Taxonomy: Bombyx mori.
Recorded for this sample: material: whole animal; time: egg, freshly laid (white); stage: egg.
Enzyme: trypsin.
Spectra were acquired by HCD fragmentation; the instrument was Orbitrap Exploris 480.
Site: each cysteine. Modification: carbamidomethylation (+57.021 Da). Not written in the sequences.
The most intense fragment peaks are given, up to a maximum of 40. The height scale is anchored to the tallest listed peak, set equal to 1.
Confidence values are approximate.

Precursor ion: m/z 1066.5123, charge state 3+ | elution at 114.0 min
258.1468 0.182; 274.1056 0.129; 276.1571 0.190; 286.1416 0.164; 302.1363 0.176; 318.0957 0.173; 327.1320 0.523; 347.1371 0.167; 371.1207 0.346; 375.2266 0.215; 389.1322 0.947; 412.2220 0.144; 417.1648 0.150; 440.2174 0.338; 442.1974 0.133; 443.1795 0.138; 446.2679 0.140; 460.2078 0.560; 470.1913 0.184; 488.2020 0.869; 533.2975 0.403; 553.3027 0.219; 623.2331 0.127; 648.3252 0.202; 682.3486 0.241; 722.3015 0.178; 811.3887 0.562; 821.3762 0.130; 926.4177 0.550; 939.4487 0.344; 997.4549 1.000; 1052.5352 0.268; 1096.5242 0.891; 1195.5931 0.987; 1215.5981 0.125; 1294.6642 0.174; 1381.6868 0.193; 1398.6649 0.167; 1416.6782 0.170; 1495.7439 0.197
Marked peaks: {"y2 +EK": 276.1571, "y3 +V": 375.2266, "y4 +A": 446.2679, "y5 +S": 533.2975, "y6 +D": 648.3252, "y7 +Y": 811.3887, "y8 +D": 926.4177, "y9 +A": 997.4549, "y10 +V": 1096.5242, "y11 +V": 1195.5931, "y12 +V": 1294.6642, "y13 +S": 1381.6868, "y14 +N": 1495.7439, "b3 +ADS": 274.1056, "b4 +D": 389.1322, "b5 +V": 488.2020, "y2-H2O": 258.1468, "y13-H2O²⁺": 682.3486, "b4-H2O": 371.1207, "b5-H2O": 470.1913, "a5": 460.2078, "int. VAD": 286.1416, "int. SDV": 302.1363, "int. DSD": 318.0957, "int. PND": 327.1320, "int. DSDV": 417.1648, "int. PNDI": 440.2174, "int. PNDIL": 553.3027}
Candidate sequences:
1) ADSDVPNDILEEQLYNSVVVADYDSAVEK [99%]
Modified residues: none
Cleavages seen: 16 of 28
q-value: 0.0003
Order not shown by the fragments: A1-S3, P6-Y15, E28-K29